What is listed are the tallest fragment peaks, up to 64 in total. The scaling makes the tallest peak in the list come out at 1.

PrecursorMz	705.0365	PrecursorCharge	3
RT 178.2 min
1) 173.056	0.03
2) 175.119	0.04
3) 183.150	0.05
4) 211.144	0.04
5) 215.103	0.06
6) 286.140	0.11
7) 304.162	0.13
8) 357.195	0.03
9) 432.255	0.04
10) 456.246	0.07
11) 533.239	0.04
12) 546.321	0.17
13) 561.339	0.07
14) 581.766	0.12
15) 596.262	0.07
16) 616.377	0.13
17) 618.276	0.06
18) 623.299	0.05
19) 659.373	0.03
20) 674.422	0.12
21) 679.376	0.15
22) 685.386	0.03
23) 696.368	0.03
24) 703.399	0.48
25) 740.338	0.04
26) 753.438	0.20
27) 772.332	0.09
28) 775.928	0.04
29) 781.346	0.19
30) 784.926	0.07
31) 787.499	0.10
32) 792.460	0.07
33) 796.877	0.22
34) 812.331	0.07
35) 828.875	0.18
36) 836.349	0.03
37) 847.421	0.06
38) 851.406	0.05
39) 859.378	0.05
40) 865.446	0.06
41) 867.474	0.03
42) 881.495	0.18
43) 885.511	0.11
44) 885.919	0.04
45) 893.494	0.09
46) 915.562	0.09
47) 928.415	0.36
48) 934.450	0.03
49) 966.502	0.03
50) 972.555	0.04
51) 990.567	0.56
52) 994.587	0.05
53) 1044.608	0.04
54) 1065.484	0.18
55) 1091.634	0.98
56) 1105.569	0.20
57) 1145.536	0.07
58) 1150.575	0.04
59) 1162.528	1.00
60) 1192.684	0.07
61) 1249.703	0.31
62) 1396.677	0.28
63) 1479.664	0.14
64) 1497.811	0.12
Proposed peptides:
1. VDAVC[+57.0215]ATFGTPLQHAILSGR - 99%
Mods: carbamidomethylation on C5
Precursor error: +4.3 ppm
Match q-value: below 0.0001
Source protein: Ankyrin repeat containing protein / TPR domain-containing protein (BN1205_038240, B9Q0K8)
Protein positions: 225-244
Organism: Toxoplasma gondii
Order not fixed by the main ion series: V1-D2, V4-C5, T7-F8, A15-I16, L17-G19
Fragment assignments:
y10: 1091.634
y12: 1249.703
y7: 753.438
y8: 881.495
y10++: 546.321
y6: 616.377
y14: 1497.811
b3: 286.140
y11: 1192.684
y15++: 784.926
b2: 215.103
y9: 994.587
y4: 432.255
y1: 175.119
y15-H2O++: 775.928

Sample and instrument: Species listed for the study: Homo sapiens and Toxoplasma gondii RH. Recorded for this sample: strain: RH AP2XII-1 mAID / AP2XI-2 mAID; material: infected human foreskin fibroblast cells; genotype: AP2XII-1 and AP2XI-2 conditional double knockdown (auxin-inducible degron); treatment: indole-3-acetic acid (AP2 depletion); time: 48 h; medium: DMEM with 10% fetal bovine serum. Digest: trypsin. Data acquired on Q Exactive HF.